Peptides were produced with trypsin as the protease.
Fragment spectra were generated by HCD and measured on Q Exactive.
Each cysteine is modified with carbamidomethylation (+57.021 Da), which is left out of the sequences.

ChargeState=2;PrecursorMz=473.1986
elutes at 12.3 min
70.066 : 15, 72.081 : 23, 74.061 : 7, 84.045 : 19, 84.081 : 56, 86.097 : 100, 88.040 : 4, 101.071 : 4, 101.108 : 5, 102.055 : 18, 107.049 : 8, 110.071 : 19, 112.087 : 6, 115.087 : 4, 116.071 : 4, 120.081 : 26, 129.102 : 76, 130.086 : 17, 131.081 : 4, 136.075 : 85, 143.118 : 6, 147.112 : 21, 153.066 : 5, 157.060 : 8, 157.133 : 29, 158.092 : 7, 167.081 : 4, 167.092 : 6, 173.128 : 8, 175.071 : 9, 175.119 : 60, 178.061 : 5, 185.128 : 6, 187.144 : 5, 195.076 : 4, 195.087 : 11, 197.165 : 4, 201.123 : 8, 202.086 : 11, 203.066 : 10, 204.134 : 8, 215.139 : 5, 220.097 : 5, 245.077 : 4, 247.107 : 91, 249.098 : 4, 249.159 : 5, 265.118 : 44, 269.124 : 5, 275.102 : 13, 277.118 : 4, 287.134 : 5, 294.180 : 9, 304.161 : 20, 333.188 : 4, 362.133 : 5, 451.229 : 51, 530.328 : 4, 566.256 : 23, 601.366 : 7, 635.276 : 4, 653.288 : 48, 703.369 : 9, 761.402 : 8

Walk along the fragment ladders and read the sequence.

Precursor m/z 473.1986, charge 2+, neutral mass 944.383 Da.

y ladder, starting at 19.018 for water plus a proton, read from the C-terminus:
y1 175.119: +156.101 = R
y2 304.161: +129.042 = E
y3 451.229: +147.068 = F
y4 566.256: +115.027 = D
y5 653.288: +87.032 = S
Difference between MH+ and the last y ion: 292.10 = a gap that fits E + Y (order open)

Result: <gap 292.10>SDFER, incomplete where a mass is shown.

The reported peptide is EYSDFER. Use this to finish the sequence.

Gap 292.10 -> EY (292.106)
Whole peptide: calculated 944.388 Da, measured 944.383.

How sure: secure, 99%
Assignments: y1 = 175.119 | y2 = 304.161 | y3 = 451.229 | y4 = 566.256 | y5 = 653.288 | y1-NH3 = 158.092 | y2-NH3 = 287.134 | y5-H2O = 635.276 | b2-H2O = 275.102 | b3-H2O = 362.133 | a1 = 102.055 | a2 = 265.118 | imm(E-H2O) = 84.045 | imm(D) = 88.040 | imm(R-NH3) = 112.087 | imm(F) = 120.081 | imm(Y) = 136.075